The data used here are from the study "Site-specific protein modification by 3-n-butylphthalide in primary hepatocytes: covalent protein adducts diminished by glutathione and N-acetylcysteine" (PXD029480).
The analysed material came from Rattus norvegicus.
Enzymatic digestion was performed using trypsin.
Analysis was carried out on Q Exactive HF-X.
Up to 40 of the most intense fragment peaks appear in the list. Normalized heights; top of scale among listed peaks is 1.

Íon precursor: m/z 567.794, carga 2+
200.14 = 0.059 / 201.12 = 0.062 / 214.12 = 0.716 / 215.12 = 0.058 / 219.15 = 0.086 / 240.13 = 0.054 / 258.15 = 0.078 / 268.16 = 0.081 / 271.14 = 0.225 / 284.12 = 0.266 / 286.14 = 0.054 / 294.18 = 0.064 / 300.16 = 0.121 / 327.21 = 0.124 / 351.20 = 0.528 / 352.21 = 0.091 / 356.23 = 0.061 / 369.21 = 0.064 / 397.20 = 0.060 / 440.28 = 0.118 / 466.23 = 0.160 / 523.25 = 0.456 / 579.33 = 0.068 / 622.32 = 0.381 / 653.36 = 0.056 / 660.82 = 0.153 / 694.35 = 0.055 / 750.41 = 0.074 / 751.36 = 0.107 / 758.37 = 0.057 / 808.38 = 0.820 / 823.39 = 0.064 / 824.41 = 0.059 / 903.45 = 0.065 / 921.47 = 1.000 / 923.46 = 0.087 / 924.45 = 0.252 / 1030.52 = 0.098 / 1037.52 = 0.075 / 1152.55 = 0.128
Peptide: NVLGEVGDGFK - 0.99
Share of listed intensity explained: 61%
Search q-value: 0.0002
Protein's organism: Rattus norvegicus
Neutral mass: 1133.573 Da
Termini: one end was not made by the enzyme
Residues the ladder does not order: N1-V2, F10-K11
Annotated peaks:
  921.47 y9
  808.38 y8
  214.12 b2
  351.20 y3
  523.25 y5
  622.32 y6
  466.23 y4
  751.36 y7
  903.45 y9-H2O
  294.18 y2
  823.39 b9-H2O
  286.14 internal-GEV